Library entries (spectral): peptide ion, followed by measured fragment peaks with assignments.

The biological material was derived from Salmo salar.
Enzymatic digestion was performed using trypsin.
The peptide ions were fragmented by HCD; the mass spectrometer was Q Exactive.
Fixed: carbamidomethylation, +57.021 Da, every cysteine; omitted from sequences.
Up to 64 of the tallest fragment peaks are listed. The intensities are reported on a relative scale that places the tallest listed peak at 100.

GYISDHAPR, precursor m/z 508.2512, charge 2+
101.071 22
102.055 17
108.380 8
108.388 9
110.072 98 imm(H)
112.087 16 imm(R-NH3)
117.714 10
120.081 30
129.102 100
130.086 34
133.043 20
136.076 70 imm(Y)
138.066 9
141.102 14
147.113 32
155.118 12
159.091 25
166.062 15
173.129 76 internal-IS-CO
175.119 24 y1
183.113 10 internal-IS-H2O
193.097 88 a2
200.139 14
201.123 17 internal-IS
202.541 9
204.135 15
209.103 16 internal-HA
212.140 11
221.092 38 b2
223.156 11
225.098 24 internal-DH-CO
226.119 11
240.638 16 y4 2+
253.092 11 internal-DH
272.171 33 y2
280.138 15
281.053 9
284.171 10
291.168 15
341.668 29 y6 2+
343.210 12 y3
343.986 9
376.190 13
391.192 10
398.208 12 y7 2+
458.927 9
480.268 85 y4
518.856 11
560.221 11
580.283 21
581.295 11
595.291 12 y5
656.352 21
682.329 60 y6
704.294 10
721.315 17
795.408 24 y7
Conf.: 99%

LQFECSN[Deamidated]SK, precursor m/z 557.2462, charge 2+
102.055 6 imm(E)
110.072 12
120.081 100 imm(F)
129.065 5
129.102 40 y1-H2O
130.086 20 y1-NH3
131.109 6
131.118 75
133.043 11 imm(C(cam))
136.076 18
138.055 16
145.097 11
147.113 28 y1
155.081 6
159.091 7
173.092 9
175.119 10
176.107 49
186.091 4
197.128 8
202.053 10
208.097 17
216.135 8 y2-H2O
218.149 11
219.080 15
221.128 35
225.101 5
225.123 26 b2-NH3
231.113 41
233.130 4
233.164 6
234.145 82 y2
242.150 46 b2
249.124 19
259.108 5
266.081 5
277.119 10
294.144 4
302.150 11
328.196 5
329.182 5
345.086 4 internal-CSN[Deamidated]-H2O
349.171 17 y3
363.096 15 internal-CSN[Deamidated]
397.709 5
401.225 8
433.243 14
436.202 17 y4
437.149 9 internal-FEC
491.701 9 y8-H2O 2+
511.281 6
534.288 20
596.236 18 y5
639.206 16
647.372 30
725.271 11 y6
730.406 11
749.253 4
794.406 13
801.446 17
854.338 5 y7-H2O
865.439 17
872.347 31 y7
983.368 7 y8-NH3
Conf.: 99%